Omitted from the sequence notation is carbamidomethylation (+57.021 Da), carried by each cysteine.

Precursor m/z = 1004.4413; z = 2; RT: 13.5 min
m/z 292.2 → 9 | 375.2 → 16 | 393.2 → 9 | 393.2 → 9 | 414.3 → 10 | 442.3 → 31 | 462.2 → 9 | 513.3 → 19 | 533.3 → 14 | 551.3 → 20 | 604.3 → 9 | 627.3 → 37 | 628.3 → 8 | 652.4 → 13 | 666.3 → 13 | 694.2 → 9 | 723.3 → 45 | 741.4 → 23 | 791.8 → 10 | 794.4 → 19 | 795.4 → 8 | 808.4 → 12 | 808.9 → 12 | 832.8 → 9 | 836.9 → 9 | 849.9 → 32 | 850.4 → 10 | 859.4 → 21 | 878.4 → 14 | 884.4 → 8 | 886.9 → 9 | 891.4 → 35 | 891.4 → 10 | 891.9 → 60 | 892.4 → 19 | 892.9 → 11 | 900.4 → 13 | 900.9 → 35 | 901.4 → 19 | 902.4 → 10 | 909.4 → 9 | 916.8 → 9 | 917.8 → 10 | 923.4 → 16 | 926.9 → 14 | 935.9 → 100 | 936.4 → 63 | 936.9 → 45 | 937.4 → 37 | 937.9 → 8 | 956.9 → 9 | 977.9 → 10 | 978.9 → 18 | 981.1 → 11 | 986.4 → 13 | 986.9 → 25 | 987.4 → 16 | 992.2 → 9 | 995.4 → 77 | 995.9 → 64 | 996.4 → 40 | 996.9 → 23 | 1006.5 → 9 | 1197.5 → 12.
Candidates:
1. VQDVANNTNEEAGDGTTTAT	very strong, 99%
Modified residues: none
Monoisotopic mass: 2006.8665 Da
Precursor error: +0.8 ppm
Matched intensity: 29%
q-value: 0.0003
Taxon: Homo sapiens
Cleavage: one end was not made by the enzyme
Stretches of unproven order: V1-V4, T8-E10, G15-T16, T18-T20
Peak annotations: 292.2 -> y3+, 393.2 -> y4+, 551.3 -> y6+, 666.3 -> y7+, 723.3 -> y8+, 794.4 -> y9+, 923.4 -> y10+, 442.3 -> b4+, 513.3 -> b5+, 627.3 -> b6+, 741.4 -> b7+, 375.2 -> y4-H2O+, 533.3 -> y6-H2O+, 1197.5 -> b11-NH3+, 414.3 -> a4+, 995.4 -> precursor-H2O++, 628.3 -> b6+ M+1, 795.4 -> y9+ M+1

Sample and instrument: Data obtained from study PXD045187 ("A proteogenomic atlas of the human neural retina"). In terms of species, the sample is from Homo sapiens. Experimental condition: material: neural retina; clinical group: healthy (no visual impairment). Protease: chymotrypsin. The mass spectrometer used for acquisition was timsTOF Pro 2. Fragments were measured at unit resolution, so match them within 0.5 m/z.